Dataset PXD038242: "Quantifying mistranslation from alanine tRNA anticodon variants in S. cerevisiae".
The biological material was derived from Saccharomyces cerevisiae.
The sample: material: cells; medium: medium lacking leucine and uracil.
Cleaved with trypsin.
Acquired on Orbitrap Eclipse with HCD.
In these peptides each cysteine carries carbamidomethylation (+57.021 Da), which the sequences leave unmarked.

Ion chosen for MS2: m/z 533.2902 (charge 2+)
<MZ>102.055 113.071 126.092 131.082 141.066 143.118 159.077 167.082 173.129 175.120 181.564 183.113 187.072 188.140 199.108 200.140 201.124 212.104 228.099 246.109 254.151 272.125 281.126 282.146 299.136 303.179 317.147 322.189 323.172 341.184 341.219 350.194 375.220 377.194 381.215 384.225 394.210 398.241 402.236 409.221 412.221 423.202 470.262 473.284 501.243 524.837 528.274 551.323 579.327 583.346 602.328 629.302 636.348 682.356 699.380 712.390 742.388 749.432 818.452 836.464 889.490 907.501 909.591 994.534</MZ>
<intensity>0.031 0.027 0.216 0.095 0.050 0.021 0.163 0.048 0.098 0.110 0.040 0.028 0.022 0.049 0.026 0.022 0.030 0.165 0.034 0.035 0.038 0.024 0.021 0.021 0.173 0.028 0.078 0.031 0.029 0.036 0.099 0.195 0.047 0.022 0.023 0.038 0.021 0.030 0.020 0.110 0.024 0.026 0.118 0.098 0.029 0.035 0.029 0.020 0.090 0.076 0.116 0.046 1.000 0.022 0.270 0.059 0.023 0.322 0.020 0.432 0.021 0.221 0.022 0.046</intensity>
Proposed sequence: ASASIGK(+42.01)SFR (0.99)
Modifications: acetylation on K7
Formula: C46H76N14O15
Calculated mass: 1064.5615 Da
Share of listed intensity explained: 68%
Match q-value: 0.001
Residues whose order the peaks leave open: none
Peak annotations: 636.348 = y5, 836.464 = y7, 749.432 = y6, 907.501 = y8, 126.092 = immonium K(ac)-NH3, 299.136 = b4-H2O, 212.104 = b3-H2O, 159.077 = b2, 175.120 = y1, 409.221 = y3, 341.219 = int IGK(+42.01), 173.129 = int SI-CO, 131.082 = a2, 579.327 = y4, 317.147 = b4, 141.066 = b2-H2O, 375.220 = y6²⁺, 994.534 = y9, 246.109 = int SAS, 228.099 = int SAS-H2O, 322.189 = y2, 201.124 = int SI, 183.113 = int SI-H2O, 412.221 = b5-H2O, 143.118 = immonium K(ac), 889.490 = y8-H2O, 818.452 = y7-H2O